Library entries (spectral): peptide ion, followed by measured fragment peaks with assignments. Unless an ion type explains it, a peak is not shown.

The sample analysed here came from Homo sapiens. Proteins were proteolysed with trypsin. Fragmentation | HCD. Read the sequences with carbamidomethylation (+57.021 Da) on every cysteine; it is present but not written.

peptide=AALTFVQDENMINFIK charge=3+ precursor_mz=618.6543
(120.081) 100 [Imm-F]
(634.393) 74 [y5+]
(147.113) 72 [y1+]
(521.307) 69 [y4+]
(765.427) 57 [y6+]
(129.102) 40 [y1-H2O+]
(879.475) 40 [y7+]
(1123.547) 38 [y9+]
(143.081) 37 [b2+]
(104.053) 35 [Imm-M]
(130.086) 33 [y1-NH3+]
(249.122) 33 [int. TF]
(221.128) 32 [int. TF-CO]
(102.055) 31 [Imm-E]
(228.133) 31 [int. VQ]
(115.087) 30 [a2+]
(101.071) 30 [Imm-Q]
(260.197) 29 [y2+]
(375.203) 28 [int. FVQ]
(486.270) 25 [b5-H2O+]
(256.166) 25 [b3+]
(215.138) 24 [int. LT]
(504.277) 24 [b5+]
(407.265) 24 [y3+]
(357.213) 23 [b4+]
(244.092) 23 [int. QD]
(216.098) 19 [int. QD-CO]
(197.128) 18 [int. LT-H2O]
ID confidence: 99%

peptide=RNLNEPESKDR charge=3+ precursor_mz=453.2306
(627.322) 100 [b5+]
(366.188) 91 [y6++]
(498.279) 85 [b4+]
(505.273) 75 [y4+]
(731.369) 71 [y6+]
(599.327) 40 [a5+]
(102.055) 38 [Imm-E]
(175.119) 38 [y1+]
(634.315) 36 [y5+]
(384.235) 32 [b3+]
(447.561) 27 [prec-NH3+++]
(447.231) 25 [prec-H2O+++]
(271.151) 20 [b2+]
(253.140) 20 [y4++]
(199.108) 15 [int. EP-CO]
(227.102) 15 [int. EP]
(290.145) 13 [y2+]
(421.703) 13 [y7-H2O++]
(305.651) 12 [b5-NH3++]
(616.306) 12 [y5-H2O+]
(418.242) 11 [y3+]
(610.296) 10 [b5-NH3+]
(356.239) 9 [a3+]
(357.183) 9 [y6-H2O++]
(583.284) 9 [b10-H2O++]
(314.166) 9 [b5++]
ID confidence: 99%

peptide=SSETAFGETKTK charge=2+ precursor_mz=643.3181
(810.437) 100 [y7+]
(663.366) 68 [y6+]
(881.471) 59 [y8+]
(982.521) 52 [y9+]
(286.104) 42 [b3-H2O+]
(634.315) 36 [prec-H2O++]
(175.071) 30 [b2+]
(129.102) 24 [y1-H2O+]
(556.289) 24 [y10++]
(547.287) 22 [y10-H2O++]
(458.188) 22 [b5-H2O+]
(477.304) 19 [y4+]
(476.200) 18 [b5+]
(387.152) 18 [b4-H2O+]
(1111.571) 17 [y10+]
(157.061) 17 [b2-H2O+]
(405.161) 17 [b4+]
(147.077) 17 [a2+]
(248.160) 16 [y2+]
(491.765) 16 [y9++]
(599.799) 15 [y11++]
(102.055) 14 [Imm-E]
(147.113) 11 [y1+]
(304.114) 7 [b3+]
(605.257) 7 [b6-H2O+]
(230.150) 6 [y2-H2O+]
(130.087) 5 [y1-NH3+]
(405.722) 5 [y7++]
ID confidence: 99%

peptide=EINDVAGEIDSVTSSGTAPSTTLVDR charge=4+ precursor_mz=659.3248
(888.476) 100 [y8+]
(444.742) 31 [y8++]
(454.192) 27 [b4-H2O+]
(791.424) 22 [y7+]
(828.368) 20 [b8+]
(389.214) 20 [y3+]
(603.346) 18 [y5+]
(502.298) 18 [y4+]
(215.139) 16 [a2+]
(704.391) 15 [y6+]
(959.514) 15 [y9+]
(870.468) 12 [y8-H2O+]
(553.262) 12 [b5-H2O+]
(175.119) 12 [y1+]
(571.271) 12 [b5+]
(472.202) 9 [b4+]
(185.092) 8 [int. PS]
(1117.573) 8 [y11+]
(642.308) 8 [b6+]
(329.145) 8 [int. NDV]
(230.077) 7 [int. ND]
(811.348) 7 [b8-NH3+]
(624.299) 7 [b6-H2O+]
(243.134) 7 [b2+]
(1125.502) 6 [b11-H2O+]
(258.108) 6 [int. AGE]
(229.118) 6 [int. ID]
(339.165) 6 [b3-H2O+]
(290.144) 5 [y2+]
ID confidence: 99%